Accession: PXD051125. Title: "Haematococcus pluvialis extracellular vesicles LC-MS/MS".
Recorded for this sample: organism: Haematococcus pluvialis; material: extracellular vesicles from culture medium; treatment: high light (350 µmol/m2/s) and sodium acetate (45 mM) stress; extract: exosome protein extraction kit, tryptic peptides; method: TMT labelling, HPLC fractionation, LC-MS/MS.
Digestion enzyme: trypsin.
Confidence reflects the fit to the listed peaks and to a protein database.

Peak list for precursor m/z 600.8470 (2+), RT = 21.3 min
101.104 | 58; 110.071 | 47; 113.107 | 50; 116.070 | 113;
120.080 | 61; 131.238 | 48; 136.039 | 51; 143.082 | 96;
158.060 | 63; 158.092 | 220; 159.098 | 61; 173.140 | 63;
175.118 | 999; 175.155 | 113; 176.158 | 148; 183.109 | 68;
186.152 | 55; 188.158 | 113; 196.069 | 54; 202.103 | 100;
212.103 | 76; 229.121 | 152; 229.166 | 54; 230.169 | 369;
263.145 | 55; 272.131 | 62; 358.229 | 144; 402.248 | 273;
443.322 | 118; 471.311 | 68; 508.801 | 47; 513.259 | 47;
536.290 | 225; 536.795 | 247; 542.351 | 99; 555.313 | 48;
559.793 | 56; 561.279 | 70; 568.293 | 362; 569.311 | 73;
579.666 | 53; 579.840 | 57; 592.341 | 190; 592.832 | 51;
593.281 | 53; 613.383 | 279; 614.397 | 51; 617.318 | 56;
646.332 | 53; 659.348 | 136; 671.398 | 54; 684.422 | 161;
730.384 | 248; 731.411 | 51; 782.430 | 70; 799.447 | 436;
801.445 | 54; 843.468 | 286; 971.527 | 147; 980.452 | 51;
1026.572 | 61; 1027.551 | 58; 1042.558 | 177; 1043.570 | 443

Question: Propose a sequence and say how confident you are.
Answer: (+229.16)-QIAAADLNR, probability 99%

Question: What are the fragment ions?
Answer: internal AA 143.082 | y1-NH3 158.092 | y1 175.118 | whole tag 230.169 | y2-NH3 272.131 | b1 358.229 | y3 402.248 | a2 443.322 | b2 471.311 | b3 542.351 | prec-NH3++ 592.341 | b4 613.383 | y6 659.348 | b5 684.422 | y7 730.384 | b6-NH3 782.430 | b6 799.447 | y8 843.468 | b8 1026.572

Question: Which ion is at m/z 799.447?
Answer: What appears at m/z 799.447 is b6, namely the first 6 residues (QIAAAD), charge 1+.